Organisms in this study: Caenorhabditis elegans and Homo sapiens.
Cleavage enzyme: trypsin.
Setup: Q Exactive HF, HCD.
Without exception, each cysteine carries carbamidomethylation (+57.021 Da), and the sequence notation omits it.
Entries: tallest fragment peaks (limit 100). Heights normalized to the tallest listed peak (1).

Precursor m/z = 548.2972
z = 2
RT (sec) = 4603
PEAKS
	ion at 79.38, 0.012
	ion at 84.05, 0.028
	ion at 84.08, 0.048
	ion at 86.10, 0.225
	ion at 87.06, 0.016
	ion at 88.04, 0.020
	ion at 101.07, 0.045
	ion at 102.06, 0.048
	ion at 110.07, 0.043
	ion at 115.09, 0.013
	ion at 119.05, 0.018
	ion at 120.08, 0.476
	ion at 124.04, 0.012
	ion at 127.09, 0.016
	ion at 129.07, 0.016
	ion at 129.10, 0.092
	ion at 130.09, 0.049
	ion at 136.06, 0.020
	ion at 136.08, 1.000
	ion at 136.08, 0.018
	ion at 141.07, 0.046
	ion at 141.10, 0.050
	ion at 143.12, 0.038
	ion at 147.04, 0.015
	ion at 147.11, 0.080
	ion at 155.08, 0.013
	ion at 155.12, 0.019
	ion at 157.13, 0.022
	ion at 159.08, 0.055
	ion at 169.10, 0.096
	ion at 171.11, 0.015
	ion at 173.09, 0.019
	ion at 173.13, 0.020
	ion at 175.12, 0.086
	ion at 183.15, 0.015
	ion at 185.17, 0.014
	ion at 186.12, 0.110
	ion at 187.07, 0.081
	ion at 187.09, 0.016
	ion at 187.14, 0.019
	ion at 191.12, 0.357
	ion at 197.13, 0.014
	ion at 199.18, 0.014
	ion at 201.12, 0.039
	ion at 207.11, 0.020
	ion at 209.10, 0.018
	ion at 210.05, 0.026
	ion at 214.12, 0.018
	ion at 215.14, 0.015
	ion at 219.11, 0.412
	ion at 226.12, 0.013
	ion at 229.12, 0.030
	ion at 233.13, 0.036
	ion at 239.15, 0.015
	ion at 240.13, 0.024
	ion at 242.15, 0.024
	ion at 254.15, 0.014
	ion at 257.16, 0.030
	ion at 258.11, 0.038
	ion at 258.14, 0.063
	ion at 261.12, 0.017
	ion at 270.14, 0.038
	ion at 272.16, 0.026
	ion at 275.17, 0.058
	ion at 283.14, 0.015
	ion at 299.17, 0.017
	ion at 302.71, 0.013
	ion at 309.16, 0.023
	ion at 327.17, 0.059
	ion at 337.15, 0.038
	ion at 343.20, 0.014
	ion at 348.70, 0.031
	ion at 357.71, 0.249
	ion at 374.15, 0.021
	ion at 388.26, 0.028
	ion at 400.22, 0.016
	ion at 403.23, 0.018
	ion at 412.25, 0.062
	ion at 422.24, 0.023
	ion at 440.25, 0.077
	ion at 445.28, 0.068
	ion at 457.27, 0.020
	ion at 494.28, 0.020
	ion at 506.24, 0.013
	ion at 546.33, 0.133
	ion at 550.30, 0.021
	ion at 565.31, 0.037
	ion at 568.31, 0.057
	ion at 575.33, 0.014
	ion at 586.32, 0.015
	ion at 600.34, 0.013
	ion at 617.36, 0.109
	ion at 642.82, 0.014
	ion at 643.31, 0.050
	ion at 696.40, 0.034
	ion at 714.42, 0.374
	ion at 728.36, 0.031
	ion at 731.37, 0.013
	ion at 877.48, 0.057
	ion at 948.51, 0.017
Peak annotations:
84.05	Q-17 immonium
84.08	K-17 immonium
86.10	L/I immonium
101.07	Q immonium
120.08	F immonium
129.10	y1-18
130.09	y1-17
136.08	Y immonium
141.07	int. TG-18
141.10	int. PA-28
143.12	int. GL-28
147.11	y1
155.08	int. AT-18
159.08	int. TG
169.10	int. PA
171.11	int. GL
173.09	int. AT
191.12	a2
219.11	b2
233.13	int. YP-28
242.15	int. LQ
254.15	int. TGL-18
257.16	y2-18
258.14	y2-17
261.12	int. YP
270.14	int. PAT
272.16	int. TGL
275.17	y2
299.17	int. GLQ
327.17	int. PATG
343.20	int. ATGL
348.70	y7-18(2+)
357.71	y7(2+)
388.26	y3
400.22	int. TGLQ
440.25	int. PATGL
445.28	y4
546.33	y5
568.31	int. PATGLQ
617.36	y6
696.40	y7-18
714.42	y7
877.48	y8
948.51	y9
Top hit: FAYPATGLQK
Probability correct: 99%
Close rivals: none close
Modified residues: none
Formula: C52H78N12O14
Calculated mass: 1094.5760 Da
Mass error: +3.5 ppm
Backbone bonds with an ion: 9 of 9
Taxon: Caenorhabditis elegans
Observed mass: 1094.580 Da
Order not shown by the fragments: none